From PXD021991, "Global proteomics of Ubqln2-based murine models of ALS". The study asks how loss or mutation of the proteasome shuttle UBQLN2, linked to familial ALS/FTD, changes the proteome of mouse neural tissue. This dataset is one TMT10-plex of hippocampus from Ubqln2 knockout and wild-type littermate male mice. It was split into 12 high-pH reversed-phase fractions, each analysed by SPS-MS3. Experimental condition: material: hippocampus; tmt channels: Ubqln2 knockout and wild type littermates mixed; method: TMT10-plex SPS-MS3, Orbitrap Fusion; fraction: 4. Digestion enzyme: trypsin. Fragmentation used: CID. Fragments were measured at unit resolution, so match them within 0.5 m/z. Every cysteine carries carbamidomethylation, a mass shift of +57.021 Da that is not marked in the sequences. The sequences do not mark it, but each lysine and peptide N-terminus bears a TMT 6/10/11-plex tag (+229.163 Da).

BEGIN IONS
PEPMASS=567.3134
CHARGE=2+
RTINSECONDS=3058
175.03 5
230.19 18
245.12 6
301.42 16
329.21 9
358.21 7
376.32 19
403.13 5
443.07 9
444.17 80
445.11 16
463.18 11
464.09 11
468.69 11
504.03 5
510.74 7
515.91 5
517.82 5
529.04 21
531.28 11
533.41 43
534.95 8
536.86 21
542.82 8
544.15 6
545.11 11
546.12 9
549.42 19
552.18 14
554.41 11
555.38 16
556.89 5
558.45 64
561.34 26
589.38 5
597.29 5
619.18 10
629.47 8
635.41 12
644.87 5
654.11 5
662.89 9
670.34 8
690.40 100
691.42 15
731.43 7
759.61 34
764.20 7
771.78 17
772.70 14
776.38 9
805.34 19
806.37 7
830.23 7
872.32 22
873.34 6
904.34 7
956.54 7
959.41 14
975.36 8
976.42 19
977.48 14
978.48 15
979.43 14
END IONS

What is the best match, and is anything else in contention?
VDSPMLSR
Reliability: probable, 95%

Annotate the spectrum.
175.03 y1 | 690.40 y6 | 805.34 y7 | 403.13 y7^2 | 329.21 b1 | 444.17 b2 | 531.28 b3 | 759.61 b5 | 872.32 b6 | 959.41 b7 | 358.21 y3-NH3 | 731.43 a5 | 558.45 parent-H2O^2 | 445.11 b2 13C | 691.42 y6 13C | 806.37 y7 13C | 873.34 b6 13C

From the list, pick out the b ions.
b1, b2, b3, b5, b6 and b7.

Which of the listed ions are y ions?
y1, y6 and y7.

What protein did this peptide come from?
Serine/threonine-protein kinase BRSK1 (BRSK1, Q8TDC3, Homo sapiens), residues 382 to 389 (not unique: other genes encoding it, 1).